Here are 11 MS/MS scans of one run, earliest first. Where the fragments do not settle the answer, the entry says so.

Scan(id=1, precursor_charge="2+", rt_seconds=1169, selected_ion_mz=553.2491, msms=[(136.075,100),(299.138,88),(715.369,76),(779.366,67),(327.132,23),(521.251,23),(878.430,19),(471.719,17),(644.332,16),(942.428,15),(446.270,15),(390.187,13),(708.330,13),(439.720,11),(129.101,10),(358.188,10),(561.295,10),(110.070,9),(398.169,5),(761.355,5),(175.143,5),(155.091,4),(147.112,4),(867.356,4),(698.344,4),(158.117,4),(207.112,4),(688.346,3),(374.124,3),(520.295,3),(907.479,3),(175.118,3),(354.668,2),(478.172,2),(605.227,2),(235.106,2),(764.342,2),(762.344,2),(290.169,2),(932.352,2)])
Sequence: YYAM[Oxidation]DR[Dimethyl]DK
Reliability: toss-up, 60%
Alternative assignments: YYAM[Oxidation]DRDK[Dimethyl] (long shot, 15%)
Fragment matches (first sequence):
imm(Y): 136.075
a2: 299.138
y6-CH4SO: 715.369
y6: 779.366
b2: 327.132
precursor-CH4SO++: 521.251
y7-CH4SO: 878.430
y7++: 471.719
y5-CH4SO: 644.332
y7: 942.428
y3: 446.270
y6++: 390.187
y5: 708.330
y7-CH4SO++: 439.720
y1-H2O: 129.101
y6-CH4SO++: 358.188
y4: 561.295
b3: 398.169
y6-H2O: 761.355
y1: 147.112
int(YA-CO): 207.112
y5++: 354.668
int(YA): 235.106
y6-NH3: 762.344

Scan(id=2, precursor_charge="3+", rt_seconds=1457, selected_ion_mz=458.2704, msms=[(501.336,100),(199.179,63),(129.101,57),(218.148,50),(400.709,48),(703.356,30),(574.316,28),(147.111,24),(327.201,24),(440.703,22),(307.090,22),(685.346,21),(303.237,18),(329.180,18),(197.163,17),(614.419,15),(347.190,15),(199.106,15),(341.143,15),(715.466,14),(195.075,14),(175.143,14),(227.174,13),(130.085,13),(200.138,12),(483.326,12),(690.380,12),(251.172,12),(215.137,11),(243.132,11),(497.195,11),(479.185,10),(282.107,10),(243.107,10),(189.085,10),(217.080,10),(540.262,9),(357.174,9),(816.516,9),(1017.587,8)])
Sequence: LIESNTTIPTK[Dimethyl]K
Reliability: very likely, 90%
Alternative assignments: n/a
Fragment matches:
y4: 501.336
a2: 199.179
y1-H2O: 129.101
y1: 147.111
y2: 303.237
y5: 614.419
y6: 715.466
b2: 227.174
y1-NH3: 130.085
y4-H2O: 483.326
y4++: 251.172
b5-NH3: 540.262
y7: 816.516
y9: 1017.587

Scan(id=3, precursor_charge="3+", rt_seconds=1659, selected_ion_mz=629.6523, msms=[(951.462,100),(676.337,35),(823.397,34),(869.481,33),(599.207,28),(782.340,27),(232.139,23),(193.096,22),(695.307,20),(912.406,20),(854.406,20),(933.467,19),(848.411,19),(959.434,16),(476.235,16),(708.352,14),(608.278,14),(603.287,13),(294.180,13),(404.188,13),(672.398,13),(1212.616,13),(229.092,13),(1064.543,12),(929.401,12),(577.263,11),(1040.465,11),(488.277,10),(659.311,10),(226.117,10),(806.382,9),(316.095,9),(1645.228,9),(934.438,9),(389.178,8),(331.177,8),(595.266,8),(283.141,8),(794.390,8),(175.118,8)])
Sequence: KNYNGVFLPGYREW[Oxidation]K
Reliability: long shot, 35%
Alternative assignments: n/a
Fragment matches:
y7: 951.462
b6: 676.337
b7: 823.397
y6: 854.406
y7-H2O: 933.467
y7++: 476.235
int(PGYRE): 603.287
y8: 1064.543
b5: 577.263
b6-NH3: 659.311
b2-NH3: 226.117
b7-NH3: 806.382
y7-NH3: 934.438
b3-NH3: 389.178

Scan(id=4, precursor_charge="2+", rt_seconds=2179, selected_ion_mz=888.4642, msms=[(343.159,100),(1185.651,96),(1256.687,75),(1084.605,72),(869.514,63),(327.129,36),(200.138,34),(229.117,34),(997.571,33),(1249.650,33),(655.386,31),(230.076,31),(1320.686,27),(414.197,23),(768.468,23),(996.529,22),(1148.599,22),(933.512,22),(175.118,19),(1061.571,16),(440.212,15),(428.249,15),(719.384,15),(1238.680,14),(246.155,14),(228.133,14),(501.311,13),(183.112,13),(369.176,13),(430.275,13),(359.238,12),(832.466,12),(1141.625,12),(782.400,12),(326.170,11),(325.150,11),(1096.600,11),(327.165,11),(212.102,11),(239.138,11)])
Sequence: INN[Deamidated]LATSQTLAM[Oxidation]AALAR
Reliability: toss-up, 55%
Alternative assignments: IN[Deamidated]NLATSQTLAM[Oxidation]AALAR (toss-up, 40%)
Fragment matches (first sequence):
b3: 343.159
y12-CH4SO: 1185.651
y13-CH4SO: 1256.687
y11-CH4SO: 1084.605
y9-CH4SO: 869.514
a2: 200.138
y10-CH4SO: 997.571
y12: 1249.650
y7-CH4SO: 655.386
y13: 1320.686
int(NN[Deamidated]LA): 414.197
y8-CH4SO: 768.468
y11: 1148.599
y9: 933.512
y1: 175.118
y10: 1061.571
y7: 719.384
y2: 246.155
b2: 228.133
y5: 501.311
y4: 430.275
y3: 359.238
y8: 832.466
b3-H2O: 325.150

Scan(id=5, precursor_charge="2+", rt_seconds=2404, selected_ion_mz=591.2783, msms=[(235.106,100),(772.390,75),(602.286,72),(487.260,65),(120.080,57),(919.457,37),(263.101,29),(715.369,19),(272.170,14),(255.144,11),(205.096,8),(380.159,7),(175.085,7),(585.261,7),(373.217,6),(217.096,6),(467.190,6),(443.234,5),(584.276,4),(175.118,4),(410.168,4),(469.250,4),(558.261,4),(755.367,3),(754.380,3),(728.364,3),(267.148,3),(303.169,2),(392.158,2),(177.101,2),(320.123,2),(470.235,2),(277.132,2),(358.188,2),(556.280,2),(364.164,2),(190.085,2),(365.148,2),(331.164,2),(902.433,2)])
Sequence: DFFGLN[Deamidated]NTPR
Reliability: near certain, 99%
Alternative assignments: n/a
Fragment matches:
a2: 235.106
y7: 772.390
y5: 602.286
y4: 487.260
imm(F): 120.080
y8: 919.457
b2: 263.101
y6: 715.369
y2: 272.170
y2-NH3: 255.144
int(FG): 205.096
y5-NH3: 585.261
y3: 373.217
b4: 467.190
y5-H2O: 584.276
y1: 175.118
b3: 410.168
y4-H2O: 469.250
y7-NH3: 755.367
y7-H2O: 754.380
b3-H2O: 392.158
int(FG-CO): 177.101
y4-NH3: 470.235
y6++: 358.188
y8-NH3: 902.433

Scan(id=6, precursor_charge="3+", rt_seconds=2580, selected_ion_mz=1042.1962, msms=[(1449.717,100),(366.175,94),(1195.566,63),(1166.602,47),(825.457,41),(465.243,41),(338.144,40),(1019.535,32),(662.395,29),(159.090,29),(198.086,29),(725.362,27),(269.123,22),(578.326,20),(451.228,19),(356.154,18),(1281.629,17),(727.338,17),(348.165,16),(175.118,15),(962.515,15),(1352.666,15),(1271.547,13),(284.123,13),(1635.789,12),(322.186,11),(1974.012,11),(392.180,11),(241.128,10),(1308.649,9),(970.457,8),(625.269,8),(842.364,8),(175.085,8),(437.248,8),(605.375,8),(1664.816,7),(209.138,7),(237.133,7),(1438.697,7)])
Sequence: [Delta:H(2)C(2)]-NGASIYIDYKPLVNLEIPQKDFEEFR
Reliability: very likely, 85%
Alternative assignments: n/a
Fragment matches:
y9: 1195.566
b4-H2O: 338.144
b2: 198.086
b3: 269.123
y3: 451.228
b4: 356.154
y5: 727.338
y1: 175.118
y2: 322.186
y16: 1974.012
int(YID): 392.180
a3: 241.128
y10: 1308.649
y7: 970.457
y6: 842.364
y13: 1664.816

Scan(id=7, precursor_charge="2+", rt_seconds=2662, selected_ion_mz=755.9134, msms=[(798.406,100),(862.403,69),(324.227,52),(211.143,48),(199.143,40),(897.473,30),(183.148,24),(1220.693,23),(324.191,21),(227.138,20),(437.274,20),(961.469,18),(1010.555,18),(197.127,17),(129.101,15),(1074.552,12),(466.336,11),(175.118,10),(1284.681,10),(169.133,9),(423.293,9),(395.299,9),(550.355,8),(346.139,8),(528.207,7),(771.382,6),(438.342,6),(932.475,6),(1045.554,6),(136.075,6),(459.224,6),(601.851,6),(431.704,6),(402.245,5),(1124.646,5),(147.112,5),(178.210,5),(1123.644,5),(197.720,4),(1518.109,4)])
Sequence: [Delta:H(2)C(2)]-SLPLLVPM[Oxidation]SEVAGR
Reliability: very likely, 85%
Alternative assignments: n/a
Fragment matches:
y8-CH4SO: 798.406
y8: 862.403
int(LPL): 324.227
a2: 199.143
y9-CH4SO: 897.473
y12-CH4SO: 1220.693
b3: 324.191
b2: 227.138
b4: 437.274
y9: 961.469
y10-CH4SO: 1010.555
y10: 1074.552
y1: 175.118
y12: 1284.681
int(PLLV): 423.293
b5: 550.355
y8++: 431.704
y4: 402.245
y11-CH4SO iso1: 1124.646
y11-CH4SO: 1123.644

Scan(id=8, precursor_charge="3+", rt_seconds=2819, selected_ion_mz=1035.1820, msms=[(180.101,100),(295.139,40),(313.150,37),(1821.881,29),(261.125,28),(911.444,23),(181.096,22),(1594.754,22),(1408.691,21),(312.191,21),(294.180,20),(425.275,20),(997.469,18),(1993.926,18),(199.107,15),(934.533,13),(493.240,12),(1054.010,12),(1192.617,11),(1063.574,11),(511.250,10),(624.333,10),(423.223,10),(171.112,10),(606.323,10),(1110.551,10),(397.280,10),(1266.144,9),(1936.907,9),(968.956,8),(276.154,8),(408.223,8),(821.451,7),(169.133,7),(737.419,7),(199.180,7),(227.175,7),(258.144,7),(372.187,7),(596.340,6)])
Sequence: IM[Oxidation]PTNPTIILGN[Deamidated]GGLGESEEELRELFEK
Reliability: near certain, 99%
Alternative assignments: n/a
Fragment matches:
int(PTN-H2O): 295.139
int(PTN): 313.150
y16: 1821.881
b2: 261.125
y16++: 911.444
int(PT-H2O): 181.096
y13: 1594.754
y11: 1408.691
int(PTI): 312.191
b3-CH4SO: 294.180
int(PTII): 425.275
y18++: 997.469
y18: 1993.926
int(PT): 199.107
y7: 934.533
y19++: 1054.010
y9: 1192.617
y8: 1063.574
int(PTNPT): 511.250
int(PTNPTI): 624.333
y3: 423.223
int(LG): 171.112
b6-CH4SO: 606.323
y20++: 1110.551
int(IILG): 397.280
y23++: 1266.144
y17: 1936.907
y17++: 968.956
y2: 276.154
y6: 821.451
int(II-CO): 199.180
int(II): 227.175
y2-H2O: 258.144

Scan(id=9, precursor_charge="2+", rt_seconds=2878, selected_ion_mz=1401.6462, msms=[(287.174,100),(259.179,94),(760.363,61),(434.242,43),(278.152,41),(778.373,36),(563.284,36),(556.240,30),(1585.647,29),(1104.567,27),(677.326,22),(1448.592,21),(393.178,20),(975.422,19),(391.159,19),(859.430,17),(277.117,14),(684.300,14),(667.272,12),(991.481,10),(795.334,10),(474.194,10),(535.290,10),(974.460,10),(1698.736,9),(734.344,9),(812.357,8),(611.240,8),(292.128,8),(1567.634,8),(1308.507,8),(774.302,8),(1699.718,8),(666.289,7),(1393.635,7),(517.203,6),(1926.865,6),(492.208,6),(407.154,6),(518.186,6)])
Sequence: [Delta:H(2)C(2)]-LFFENTVNLLHTNEEYQQYDMK
Reliability: very likely, 90%
Alternative assignments: n/a
Fragment matches:
b2: 287.174
a2: 259.179
b6-H2O: 760.363
b3: 434.242
y2: 278.152
b6: 778.373
b4: 563.284
y4: 556.240
y12: 1585.647
b9: 1104.567
b5: 677.326
y11: 1448.592
y3: 393.178
y7: 975.422
int(FEN): 391.159
b7-H2O: 859.430
int(FE): 277.117
y5: 684.300
y5-NH3: 667.272
b8: 991.481
y6-NH3: 795.334
a4: 535.290
b8-NH3: 974.460
y13: 1698.736
y6: 812.357
int(YQ): 292.128
y12-H2O: 1567.634
y5-H2O: 666.289
int(FENT): 492.208
int(QYD): 407.154

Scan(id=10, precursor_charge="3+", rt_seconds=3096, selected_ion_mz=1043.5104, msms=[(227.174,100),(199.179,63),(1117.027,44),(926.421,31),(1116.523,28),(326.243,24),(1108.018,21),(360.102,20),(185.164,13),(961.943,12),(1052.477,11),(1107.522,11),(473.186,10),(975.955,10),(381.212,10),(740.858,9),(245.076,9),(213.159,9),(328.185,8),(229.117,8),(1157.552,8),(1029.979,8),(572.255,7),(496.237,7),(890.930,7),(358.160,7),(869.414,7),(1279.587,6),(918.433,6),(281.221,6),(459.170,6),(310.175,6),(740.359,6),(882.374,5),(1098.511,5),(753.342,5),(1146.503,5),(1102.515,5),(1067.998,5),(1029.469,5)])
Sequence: LLVIDEDVPGGASAYILQQILEEQDAYK, carrying a calcium ion in place of two protons (+37.947 Da) at an undetermined site
Reliability: toss-up, 40%
Alternative assignments: n/a
Fragment matches:
b2: 227.174
a2: 199.179
y20++ iso1: 1117.027
y20++: 1116.523
b3: 326.243
y20-NH3++: 1108.018
int(DED): 360.102
int(LV-CO): 185.164
y20-H2O++: 1107.522
int(IDED): 473.186
y3: 381.212
int(DE): 245.076
int(LV): 213.159
int(VID): 328.185
int(ID): 229.117
y21-NH3++: 1157.552
y4: 496.237
int(IDE): 358.160
y23-NH3++: 1279.587
int(DEDV): 459.170
y2: 310.175
y6: 753.342
y9: 1146.503
y19++: 1067.998

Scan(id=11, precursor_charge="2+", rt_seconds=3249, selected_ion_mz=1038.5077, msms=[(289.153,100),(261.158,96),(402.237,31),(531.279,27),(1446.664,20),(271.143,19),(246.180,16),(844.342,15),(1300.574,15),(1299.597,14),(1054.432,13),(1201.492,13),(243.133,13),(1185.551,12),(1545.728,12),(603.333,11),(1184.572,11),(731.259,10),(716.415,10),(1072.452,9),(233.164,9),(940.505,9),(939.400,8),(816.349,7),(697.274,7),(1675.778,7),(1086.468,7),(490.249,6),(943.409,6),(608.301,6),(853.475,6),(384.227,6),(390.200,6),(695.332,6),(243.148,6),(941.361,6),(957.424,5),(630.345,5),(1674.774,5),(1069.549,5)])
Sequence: [Acetyl]-VFIEVFDDESHLLEDVK
Reliability: very likely, 85%
Alternative assignments: n/a
Fragment matches:
b2: 289.153
a2: 261.158
b3: 402.237
b4: 531.279
y12: 1446.664
b2-H2O: 271.143
y2: 246.180
y11: 1299.597
int(IE): 243.133
y13: 1545.728
y5: 603.333
y10: 1184.572
y6: 716.415
y8: 940.505
y14 iso1: 1675.778
y4: 490.249
y7: 853.475
b3-H2O: 384.227
int(FIE): 390.200
b5: 630.345
y14: 1674.774
y9: 1069.549

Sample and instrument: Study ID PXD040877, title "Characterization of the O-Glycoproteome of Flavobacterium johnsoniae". The sample was obtained from Flavobacterium johnsoniae UW101. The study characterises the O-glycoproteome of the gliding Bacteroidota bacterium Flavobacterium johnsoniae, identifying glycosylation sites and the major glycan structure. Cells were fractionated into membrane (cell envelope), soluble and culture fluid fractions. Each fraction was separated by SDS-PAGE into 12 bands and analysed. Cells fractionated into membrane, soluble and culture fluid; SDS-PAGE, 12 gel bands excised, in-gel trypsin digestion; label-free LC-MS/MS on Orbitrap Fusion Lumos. Recorded for this sample: strain: UW101; material: soluble fraction; extract: SDS-PAGE gel bands, trypsin digest. Digestion of the proteins employed trypsin. Which instrument? Orbitrap Fusion Lumos.